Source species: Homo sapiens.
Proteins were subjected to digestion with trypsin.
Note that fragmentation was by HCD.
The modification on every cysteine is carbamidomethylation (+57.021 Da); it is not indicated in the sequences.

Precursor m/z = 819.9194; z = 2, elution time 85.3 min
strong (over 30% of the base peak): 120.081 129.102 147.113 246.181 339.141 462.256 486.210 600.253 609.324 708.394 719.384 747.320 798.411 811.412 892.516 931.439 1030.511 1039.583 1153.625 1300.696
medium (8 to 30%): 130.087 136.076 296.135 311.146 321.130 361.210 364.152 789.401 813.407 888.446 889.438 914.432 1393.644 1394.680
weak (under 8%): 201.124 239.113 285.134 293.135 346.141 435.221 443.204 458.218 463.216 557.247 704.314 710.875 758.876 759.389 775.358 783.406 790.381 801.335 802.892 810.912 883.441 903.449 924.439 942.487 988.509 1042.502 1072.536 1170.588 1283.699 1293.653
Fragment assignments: immonium F (120.081), y1-H2O (129.102), y1-NH3 (130.087), y1 (147.113), internal-TH (239.113), y2 (246.181), internal-HF (285.134), a3 (311.146), b3-H2O (321.130), b3 (339.141), internal-FTD-H2O (346.141), y3 (361.210), internal-FTD (364.152), a4 (458.218), y4 (462.256), internal-VFTD (463.216), b4 (486.210), b5 (600.253), y5 (609.324), y6 (708.394), y12-NH3²⁺ (710.875), y12²⁺ (719.384), b6 (747.320), b7-NH3 (801.335), precursor-H2O²⁺ (810.912), precursor-NH3²⁺ (811.412), y8 (892.516), a8 (903.449), b8 (931.439), b9 (1030.511), y9 (1039.583), y10 (1153.625), y11 (1300.696), b12 (1393.644)
What it could be:
#1 [+43.0058]-GTHFNFAIVFTDVK (0.99)
Modified residues: carbamylation on the N-terminus
Calculated mass: 1637.8202 Da
Share of listed intensity explained: 80%
Bonds covered: 11 of 13
Neutral mass: 1637.824 Da
Residues whose order the peaks leave open: G1-T2, A7-I8